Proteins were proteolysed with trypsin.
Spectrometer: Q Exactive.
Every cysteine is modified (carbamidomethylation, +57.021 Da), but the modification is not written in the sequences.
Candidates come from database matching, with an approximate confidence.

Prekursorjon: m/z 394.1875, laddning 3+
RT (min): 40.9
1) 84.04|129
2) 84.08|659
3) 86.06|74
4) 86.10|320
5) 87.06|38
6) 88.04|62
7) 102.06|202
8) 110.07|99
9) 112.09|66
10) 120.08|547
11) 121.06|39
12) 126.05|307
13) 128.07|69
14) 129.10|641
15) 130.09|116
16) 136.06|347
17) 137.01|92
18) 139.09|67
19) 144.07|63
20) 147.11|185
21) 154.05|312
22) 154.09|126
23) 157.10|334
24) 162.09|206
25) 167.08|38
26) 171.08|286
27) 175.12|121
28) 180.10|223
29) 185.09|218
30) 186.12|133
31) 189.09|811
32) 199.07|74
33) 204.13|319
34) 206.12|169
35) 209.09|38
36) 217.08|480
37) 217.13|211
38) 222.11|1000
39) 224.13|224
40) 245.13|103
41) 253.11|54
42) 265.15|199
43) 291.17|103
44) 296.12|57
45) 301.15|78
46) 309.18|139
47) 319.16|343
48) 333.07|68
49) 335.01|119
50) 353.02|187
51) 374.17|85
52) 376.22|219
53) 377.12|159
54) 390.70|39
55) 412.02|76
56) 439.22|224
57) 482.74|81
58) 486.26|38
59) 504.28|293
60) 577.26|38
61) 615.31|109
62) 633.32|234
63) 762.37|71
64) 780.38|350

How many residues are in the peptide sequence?
The peptide has 11 residues.

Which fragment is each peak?
y(1) +K (147.11), y(2) +G (204.13), y(3) +N(deam) (319.16), y(5) +GK (504.28), y(6) +E (633.32), y(7) +F (780.38), y(7)++ (390.70), y(8)++ +P (439.22), y(9)++ +S (482.74), b(2) +SE (217.08), y(1)-H2O (129.10), y(1)-NH3 (130.09), y(2)-H2O (186.12), y(3)-H2O (301.15), y(6)-H2O (615.31), y(7)-H2O (762.37), b(2)-H2O (199.07), a(2) (189.09), internal PFE (374.17), immonium E-H2O (84.04), immonium K-NH3 (84.08), immonium E (102.06), immonium F (120.08)

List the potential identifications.
SESPFEGKN(deam)GK
Confidence in the match: 99%

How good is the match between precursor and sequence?
The error is -0.1 ppm, given a calculated m/z of 394.1875.